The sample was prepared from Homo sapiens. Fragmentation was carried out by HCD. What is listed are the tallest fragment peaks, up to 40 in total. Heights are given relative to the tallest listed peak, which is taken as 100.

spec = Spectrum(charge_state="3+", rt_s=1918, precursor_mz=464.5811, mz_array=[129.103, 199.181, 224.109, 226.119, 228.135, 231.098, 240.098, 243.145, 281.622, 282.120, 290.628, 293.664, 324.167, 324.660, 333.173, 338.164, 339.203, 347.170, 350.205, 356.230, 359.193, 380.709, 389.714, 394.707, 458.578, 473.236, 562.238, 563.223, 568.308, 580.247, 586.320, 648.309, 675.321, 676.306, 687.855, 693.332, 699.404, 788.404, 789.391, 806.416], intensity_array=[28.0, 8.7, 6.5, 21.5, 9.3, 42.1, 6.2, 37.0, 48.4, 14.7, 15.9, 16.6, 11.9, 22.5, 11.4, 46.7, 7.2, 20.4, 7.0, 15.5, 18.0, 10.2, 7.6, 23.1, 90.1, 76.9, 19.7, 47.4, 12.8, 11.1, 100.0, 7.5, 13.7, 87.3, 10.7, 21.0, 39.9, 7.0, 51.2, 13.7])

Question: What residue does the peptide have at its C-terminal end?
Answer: D, aspartate.

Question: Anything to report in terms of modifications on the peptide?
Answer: No modifications to list.

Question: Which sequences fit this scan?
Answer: {"QQAHDLLINKPD": "very high, 99%"}

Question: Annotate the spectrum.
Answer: {"224.109": "b4-H2O 2+", "228.135": "internal IN", "231.098": "y2", "240.098": "b2-NH3", "243.145": "internal NK", "281.622": "b5-H2O 2+", "290.628": "b5 2+", "293.664": "y5 2+", "338.164": "b6-H2O 2+", "347.170": "b6 2+", "350.205": "y6 2+", "356.230": "internal INK", "359.193": "y3", "394.707": "b7-H2O 2+", "458.578": "precursor-H2O 3+", "473.236": "y4", "562.238": "b5-H2O", "563.223": "b5-NH3", "568.308": "y10 2+", "580.247": "b5", "586.320": "y5", "675.321": "b6-H2O", "676.306": "b6-NH3", "693.332": "b6", "699.404": "y6", "788.404": "b7-H2O", "789.391": "b7-NH3", "806.416": "b7"}

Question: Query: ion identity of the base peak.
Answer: The m/z 586.320 peak is y5, meaning the last 5 residues (INKPD), charge 1+.

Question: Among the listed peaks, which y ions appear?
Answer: y2, y3, y4, y5, y6 and y10.